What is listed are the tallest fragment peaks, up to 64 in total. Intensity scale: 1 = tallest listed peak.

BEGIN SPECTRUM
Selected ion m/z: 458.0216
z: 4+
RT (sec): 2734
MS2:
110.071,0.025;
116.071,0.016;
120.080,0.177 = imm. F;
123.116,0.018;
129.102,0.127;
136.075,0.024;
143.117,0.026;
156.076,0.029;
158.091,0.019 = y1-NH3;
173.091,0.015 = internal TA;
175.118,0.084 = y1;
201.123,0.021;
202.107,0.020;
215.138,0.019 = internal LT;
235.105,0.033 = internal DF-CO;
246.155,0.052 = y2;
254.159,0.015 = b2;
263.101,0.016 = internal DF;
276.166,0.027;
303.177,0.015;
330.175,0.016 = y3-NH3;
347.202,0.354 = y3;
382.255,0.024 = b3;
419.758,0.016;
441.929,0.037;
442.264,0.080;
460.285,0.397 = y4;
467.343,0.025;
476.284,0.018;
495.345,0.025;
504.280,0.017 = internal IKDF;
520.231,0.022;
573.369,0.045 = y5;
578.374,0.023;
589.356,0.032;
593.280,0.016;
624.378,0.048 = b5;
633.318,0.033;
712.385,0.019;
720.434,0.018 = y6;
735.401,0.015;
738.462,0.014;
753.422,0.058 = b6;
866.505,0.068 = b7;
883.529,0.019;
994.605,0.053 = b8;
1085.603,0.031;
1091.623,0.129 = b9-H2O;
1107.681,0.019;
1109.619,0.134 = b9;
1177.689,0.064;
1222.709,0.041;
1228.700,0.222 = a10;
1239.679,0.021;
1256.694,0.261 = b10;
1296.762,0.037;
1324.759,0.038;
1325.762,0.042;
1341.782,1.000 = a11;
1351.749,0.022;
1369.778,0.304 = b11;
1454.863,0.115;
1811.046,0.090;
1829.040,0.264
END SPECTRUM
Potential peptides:
#1 PRKIEEIKDFLLTAR (0.99)
Modified residues: none
Elemental formula: C83H141N23O23
Precursor error: +0.1 ppm
Matched intensity: 70%
Source protein: Large ribosomal subunit protein eL38 (Rpl38, Q9JJI8)
Position in protein: 2-16
Organism: Mus musculus

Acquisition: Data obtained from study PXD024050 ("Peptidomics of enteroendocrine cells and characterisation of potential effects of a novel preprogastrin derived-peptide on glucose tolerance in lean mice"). Taxonomy: Mus musculus. Digestion enzyme: none used. Recorded on Q Exactive.